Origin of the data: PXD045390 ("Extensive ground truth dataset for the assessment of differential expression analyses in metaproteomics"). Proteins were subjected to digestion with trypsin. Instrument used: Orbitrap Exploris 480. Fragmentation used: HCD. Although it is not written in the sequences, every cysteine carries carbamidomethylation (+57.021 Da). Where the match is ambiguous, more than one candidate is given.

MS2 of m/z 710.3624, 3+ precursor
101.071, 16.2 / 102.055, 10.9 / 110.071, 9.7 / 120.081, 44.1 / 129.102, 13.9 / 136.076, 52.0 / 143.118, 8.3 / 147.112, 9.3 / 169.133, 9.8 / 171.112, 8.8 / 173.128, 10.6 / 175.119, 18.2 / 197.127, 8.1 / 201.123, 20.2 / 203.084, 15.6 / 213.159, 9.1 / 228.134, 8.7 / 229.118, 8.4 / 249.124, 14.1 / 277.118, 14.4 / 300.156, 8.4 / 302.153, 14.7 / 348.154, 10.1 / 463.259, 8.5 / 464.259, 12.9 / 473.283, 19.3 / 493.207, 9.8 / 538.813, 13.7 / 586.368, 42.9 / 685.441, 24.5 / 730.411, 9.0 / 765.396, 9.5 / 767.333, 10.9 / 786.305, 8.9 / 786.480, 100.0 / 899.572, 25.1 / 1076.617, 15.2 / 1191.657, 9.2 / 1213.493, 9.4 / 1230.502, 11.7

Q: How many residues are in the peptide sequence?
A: It has 19 residues.

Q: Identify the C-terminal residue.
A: Arginine, symbol R.

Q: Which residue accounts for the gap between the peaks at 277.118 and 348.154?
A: The gap is 71.036, which matches alanine (A), residue mass 71.037.

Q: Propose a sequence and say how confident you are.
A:
1. EFAYAGQYDNAITVLNLAR (prob. 0.99)

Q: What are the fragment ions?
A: 101.071 [imm(Q)] | 102.055 [a1+] | 120.081 [imm(F)] | 136.076 [imm(Y)] | 173.128 [internal-TV-CO] | 175.119 [y1+] | 201.123 [internal-TV] | 213.159 [internal-VL] | 228.134 [internal-LN] | 249.124 [a2+] | 277.118 [b2+] | 348.154 [b3+] | 473.283 [y4+] | 493.207 [b4-H2O+] | 586.368 [y5+] | 685.441 [y6+] | 765.396 [y14-H2O++] | 767.333 [b7+] | 786.480 [y7+] | 899.572 [y8+] | 1213.493 [b11-NH3+] | 1230.502 [b11+]

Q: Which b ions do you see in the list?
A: b2, b3, b7 and b11.

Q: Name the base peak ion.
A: For m/z 786.480, the assignment is y7+: the last 7 residues (TVLNLAR), charge 1+.

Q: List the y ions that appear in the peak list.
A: y1, y4, y5, y6, y7 and y8.